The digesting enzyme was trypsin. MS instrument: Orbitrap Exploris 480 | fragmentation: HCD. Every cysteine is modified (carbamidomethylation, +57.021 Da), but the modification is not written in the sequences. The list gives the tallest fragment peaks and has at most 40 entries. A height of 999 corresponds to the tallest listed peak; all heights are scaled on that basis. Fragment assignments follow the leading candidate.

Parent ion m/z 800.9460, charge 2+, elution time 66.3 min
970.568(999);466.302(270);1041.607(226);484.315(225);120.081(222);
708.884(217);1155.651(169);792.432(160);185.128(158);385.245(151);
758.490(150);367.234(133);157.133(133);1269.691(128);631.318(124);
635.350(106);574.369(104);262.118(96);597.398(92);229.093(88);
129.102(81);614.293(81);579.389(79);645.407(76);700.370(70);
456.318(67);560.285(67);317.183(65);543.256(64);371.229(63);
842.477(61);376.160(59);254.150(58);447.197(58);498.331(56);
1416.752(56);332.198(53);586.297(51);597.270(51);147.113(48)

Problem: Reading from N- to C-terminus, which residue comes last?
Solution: The residue is lysine (K).

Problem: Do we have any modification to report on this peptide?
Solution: No, none to report.

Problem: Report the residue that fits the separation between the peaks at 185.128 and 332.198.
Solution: The spacing comes out at 147.070. That corresponds to phenylalanine (F), residue mass 147.068.

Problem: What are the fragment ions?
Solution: 147.113 y1 +K; 574.369 y5; 645.407 y6 +A; 758.490 y7 +L; 970.568 y9 +PD; 1041.607 y10 +A; 1155.651 y11 +N; 1269.691 y12 +N; 635.350 y12 2+; 1416.752 y13 +F; 708.884 y13 2+; 185.128 b2 +AL; 332.198 b3 +F; 560.285 b5 +NN; 631.318 b6 +A; 129.102 y1-H2O; 700.370 y13-NH3 2+; 543.256 b5-NH3; 614.293 b6-NH3; 157.133 a2; 792.432 precursor-NH3 2+; 229.093 int. NN; 262.118 int. FN; 376.160 int. FNN; 447.197 int. FNNA; 120.081 imm F

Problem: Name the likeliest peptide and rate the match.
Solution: ALFNNAPDLAGTIRK
Est. probability: 0.99

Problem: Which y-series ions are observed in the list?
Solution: y1, y5, y6, y7, y9, y10, y11, y12 and y13.

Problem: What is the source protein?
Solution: Alanine--tRNA ligase (alaS_2, A0A6N2WAC1, Bacteroides intestinalis), residues 718 to 732; the same sequence is also encoded elsewhere (other genes: 1).

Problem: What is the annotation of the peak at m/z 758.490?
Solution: Assignment for m/z 758.490: y7, i.e. the last 7 residues (LAGTIRK), charge 1+.